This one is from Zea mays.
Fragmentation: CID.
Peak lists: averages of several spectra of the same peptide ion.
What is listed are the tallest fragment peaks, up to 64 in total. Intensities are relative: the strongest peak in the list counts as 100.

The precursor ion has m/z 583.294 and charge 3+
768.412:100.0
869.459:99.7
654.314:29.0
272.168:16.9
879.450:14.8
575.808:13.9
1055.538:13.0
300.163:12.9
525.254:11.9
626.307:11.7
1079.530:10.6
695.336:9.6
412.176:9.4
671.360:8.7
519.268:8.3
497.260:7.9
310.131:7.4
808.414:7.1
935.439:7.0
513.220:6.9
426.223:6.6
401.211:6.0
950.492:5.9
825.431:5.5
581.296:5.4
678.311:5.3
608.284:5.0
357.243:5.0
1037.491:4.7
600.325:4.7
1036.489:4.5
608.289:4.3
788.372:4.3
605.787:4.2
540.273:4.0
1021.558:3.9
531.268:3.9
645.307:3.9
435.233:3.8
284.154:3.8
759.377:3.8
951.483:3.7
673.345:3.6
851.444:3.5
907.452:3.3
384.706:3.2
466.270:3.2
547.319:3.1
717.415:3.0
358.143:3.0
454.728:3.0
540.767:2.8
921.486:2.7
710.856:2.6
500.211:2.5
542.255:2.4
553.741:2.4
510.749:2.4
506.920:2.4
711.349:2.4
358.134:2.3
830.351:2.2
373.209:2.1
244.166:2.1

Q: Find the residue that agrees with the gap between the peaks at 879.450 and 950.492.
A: A residue mass of 71.037, that of alanine (A), matches the observed gap of 71.042.

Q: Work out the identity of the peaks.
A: y3 (466.270); y4 (581.296); y5 (695.336); y6 (808.414); y7 (879.450); y8 (950.492); y9 (1079.530); y9 2+ (540.273); y10 2+ (605.787); y11 2+ (654.314); y12 2+ (710.856); y13 2+ (759.377); y5-NH3 (678.311); y9-H2O 2+ (531.268); y11-H2O 2+ (645.307); b3-H2O (310.131); int(PME) (358.134); int(PMEAA) (500.211); y9 2+ isotope (540.767); y12 2+ isotope (711.349); y8 isotope (951.483)

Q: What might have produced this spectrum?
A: ETPLPMEAALNDYKR
Certainty: 0.99